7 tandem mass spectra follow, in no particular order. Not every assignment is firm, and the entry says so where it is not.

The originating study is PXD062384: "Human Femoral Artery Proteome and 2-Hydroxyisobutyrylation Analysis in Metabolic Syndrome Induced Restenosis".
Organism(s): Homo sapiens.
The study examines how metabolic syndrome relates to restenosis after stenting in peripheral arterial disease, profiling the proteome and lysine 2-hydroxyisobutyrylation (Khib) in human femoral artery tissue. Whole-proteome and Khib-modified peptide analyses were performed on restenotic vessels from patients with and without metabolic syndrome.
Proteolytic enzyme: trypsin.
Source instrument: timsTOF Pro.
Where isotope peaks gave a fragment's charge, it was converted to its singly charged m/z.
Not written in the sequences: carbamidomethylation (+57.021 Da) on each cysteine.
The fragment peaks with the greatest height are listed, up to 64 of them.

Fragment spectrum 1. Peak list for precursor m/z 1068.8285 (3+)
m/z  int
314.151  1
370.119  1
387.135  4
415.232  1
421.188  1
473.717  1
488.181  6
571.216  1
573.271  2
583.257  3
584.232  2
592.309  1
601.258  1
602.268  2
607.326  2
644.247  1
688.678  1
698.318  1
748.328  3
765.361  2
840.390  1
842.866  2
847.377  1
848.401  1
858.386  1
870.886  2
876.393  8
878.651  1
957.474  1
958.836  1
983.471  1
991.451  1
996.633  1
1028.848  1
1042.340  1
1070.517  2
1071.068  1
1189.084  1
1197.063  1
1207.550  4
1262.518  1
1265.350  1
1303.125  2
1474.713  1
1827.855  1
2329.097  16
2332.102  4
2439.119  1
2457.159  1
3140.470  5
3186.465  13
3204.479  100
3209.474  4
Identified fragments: b3 = 387.135, b4 = 488.181, a5 = 573.271, b5-H2O = 583.257, y5 = 592.309, b5 = 601.258, b6 = 748.328, a7 = 848.401, b7-H2O = 858.386, b7 = 876.393, y8 = 957.474, b10 = 1207.550, y16 = 1827.855, y21 = 2329.097, y22-H2O = 2439.119, y22 = 2457.159, precursor = 3204.479
Possible peptides:
- CPETLFQPSFIGM[Oxidation]ESAGIHETTYNSIMK | 90%

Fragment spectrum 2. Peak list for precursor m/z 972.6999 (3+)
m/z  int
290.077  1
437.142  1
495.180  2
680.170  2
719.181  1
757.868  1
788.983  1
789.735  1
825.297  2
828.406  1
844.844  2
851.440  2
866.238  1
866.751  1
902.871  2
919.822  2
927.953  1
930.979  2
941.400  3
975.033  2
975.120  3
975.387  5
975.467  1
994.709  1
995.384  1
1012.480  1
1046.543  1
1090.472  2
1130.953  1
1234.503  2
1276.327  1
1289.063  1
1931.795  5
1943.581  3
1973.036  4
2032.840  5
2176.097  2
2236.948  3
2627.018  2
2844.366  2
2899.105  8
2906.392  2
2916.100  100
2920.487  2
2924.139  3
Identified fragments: b2 = 290.077, b5 = 680.170, b6-H2O = 719.181, y15++ = 844.844, b7-H2O = 866.238, y9 = 941.400, y20++ = 1090.472, y18 = 1931.795, y19 = 2032.840, y21 = 2236.948, y24 = 2627.018, precursor = 2916.100
Possible peptides:
- CECDDGFTGADCGELKCPNGCSGHGR | 90%

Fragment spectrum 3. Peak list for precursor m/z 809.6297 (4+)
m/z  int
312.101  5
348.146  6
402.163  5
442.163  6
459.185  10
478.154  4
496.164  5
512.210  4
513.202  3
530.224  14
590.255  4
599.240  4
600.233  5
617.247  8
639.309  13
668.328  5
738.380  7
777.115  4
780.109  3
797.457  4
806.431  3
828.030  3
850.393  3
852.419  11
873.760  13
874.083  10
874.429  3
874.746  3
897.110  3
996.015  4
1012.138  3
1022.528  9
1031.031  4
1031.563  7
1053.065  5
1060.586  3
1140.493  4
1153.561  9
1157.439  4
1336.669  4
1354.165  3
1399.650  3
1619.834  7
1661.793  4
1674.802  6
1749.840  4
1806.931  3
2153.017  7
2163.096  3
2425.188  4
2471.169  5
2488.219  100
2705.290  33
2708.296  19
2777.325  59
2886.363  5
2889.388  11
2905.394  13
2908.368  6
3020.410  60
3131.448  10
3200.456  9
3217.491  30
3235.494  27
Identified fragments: internal DQAS = 402.163, b4-NH3 = 442.163, b4 = 459.185, b5-H2O = 512.210, b5-NH3 = 513.202, b5 = 530.224, b6-H2O = 599.240, b6-NH3 = 600.233, b6 = 617.247, y5 = 639.309, y6 = 738.380, y7 = 852.419, y23+++ = 873.760, y9 = 1022.528, y18++ = 1031.031, y10 = 1153.561, b11-H2O = 1157.439, y22-NH3 = 2471.169, y22 = 2488.219, y25 = 2777.325, y26 = 2905.394, y27 = 3020.410, precursor = 3235.494
Possible peptides:
- NTDQASMPDNTAAQKVCHLMGINVTDFTR | 90%

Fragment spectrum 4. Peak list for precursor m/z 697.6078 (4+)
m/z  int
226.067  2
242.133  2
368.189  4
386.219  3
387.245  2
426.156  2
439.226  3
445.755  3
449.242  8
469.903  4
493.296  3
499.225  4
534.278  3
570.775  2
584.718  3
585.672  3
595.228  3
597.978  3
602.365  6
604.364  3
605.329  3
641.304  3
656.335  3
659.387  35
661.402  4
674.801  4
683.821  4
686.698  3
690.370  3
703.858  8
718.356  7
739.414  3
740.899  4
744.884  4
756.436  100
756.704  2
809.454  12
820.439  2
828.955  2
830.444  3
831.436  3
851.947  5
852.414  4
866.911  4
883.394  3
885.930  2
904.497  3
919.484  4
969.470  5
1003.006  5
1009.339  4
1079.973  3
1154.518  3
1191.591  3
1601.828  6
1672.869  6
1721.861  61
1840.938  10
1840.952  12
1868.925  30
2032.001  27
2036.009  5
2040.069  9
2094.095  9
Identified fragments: b8++ = 449.242, y5 = 602.365, y6 = 659.387, b12++ = 703.858, y7-NH3 = 739.414, b13-NH3++ = 744.884, y7 = 756.436, b15-H2O++ = 852.414, y8 = 919.484, b15 = 1721.861, a16 = 1840.938, b16 = 1868.925, b17 = 2032.001
Possible peptides:
- GPLQHHNLLVCHVTDFYPGSIQVR | 90%

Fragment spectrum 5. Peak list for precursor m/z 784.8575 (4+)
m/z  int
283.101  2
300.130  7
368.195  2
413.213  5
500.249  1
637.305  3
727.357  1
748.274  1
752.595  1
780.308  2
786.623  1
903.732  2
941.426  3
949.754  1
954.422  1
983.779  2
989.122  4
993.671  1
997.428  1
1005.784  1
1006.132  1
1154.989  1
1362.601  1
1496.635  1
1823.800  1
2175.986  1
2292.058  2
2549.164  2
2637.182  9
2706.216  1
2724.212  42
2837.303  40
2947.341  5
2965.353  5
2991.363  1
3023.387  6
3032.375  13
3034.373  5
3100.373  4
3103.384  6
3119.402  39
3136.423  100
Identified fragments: b3-NH3 = 283.101, b3 = 300.130, b4 = 413.213, b5 = 500.249, y5 = 637.305, b25+++ = 954.422, y25+++ = 989.122, b26+++ = 997.428, b24++ = 1362.601, y19 = 2292.058, y22 = 2637.182, b24-H2O = 2706.216, b24 = 2724.212, y24 = 2837.303, y25-H2O = 2947.341, y25 = 2965.353, precursor = 3136.423
Possible peptides:
- NGQISSEEPKQEEEREQGSDEISHHEK | 90%

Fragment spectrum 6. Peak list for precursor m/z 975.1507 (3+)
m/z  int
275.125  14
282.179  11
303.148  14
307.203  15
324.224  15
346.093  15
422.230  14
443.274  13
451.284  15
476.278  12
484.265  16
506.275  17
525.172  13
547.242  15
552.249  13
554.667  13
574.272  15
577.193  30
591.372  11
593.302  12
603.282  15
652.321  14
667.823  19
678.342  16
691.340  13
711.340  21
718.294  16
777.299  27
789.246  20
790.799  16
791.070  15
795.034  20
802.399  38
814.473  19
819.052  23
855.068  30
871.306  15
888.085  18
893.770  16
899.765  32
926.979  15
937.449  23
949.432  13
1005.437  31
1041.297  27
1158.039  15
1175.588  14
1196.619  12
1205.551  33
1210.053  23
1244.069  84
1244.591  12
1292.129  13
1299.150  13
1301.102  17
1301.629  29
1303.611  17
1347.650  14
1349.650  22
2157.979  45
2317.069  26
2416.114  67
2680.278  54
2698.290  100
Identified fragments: internal PLA = 282.179, b3 = 324.224, y4 = 574.272, y10++ = 603.282, y25+++ = 899.765, y26+++ = 937.449, y8 = 1005.437, y21++ = 1158.039, b23++ = 1175.588, y10 = 1205.551, y23++ = 1244.069, y12 = 1347.650, y22 = 2416.114, y25-NH3 = 2680.278
Possible peptides:
- LLPLATTGDGNCLLHAASLGMWGFHDR | 90%

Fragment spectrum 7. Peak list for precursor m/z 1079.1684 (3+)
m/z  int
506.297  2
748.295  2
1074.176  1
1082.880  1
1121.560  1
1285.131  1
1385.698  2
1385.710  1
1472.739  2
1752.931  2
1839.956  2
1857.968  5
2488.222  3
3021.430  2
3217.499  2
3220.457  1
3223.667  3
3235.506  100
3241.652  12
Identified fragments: b7 = 748.295, y12-H2O = 1385.698, y22 = 2488.222, precursor = 3235.506
Possible peptides:
- NTDQASMPDNTAAQKVCHLMGINVTDFTR | 60%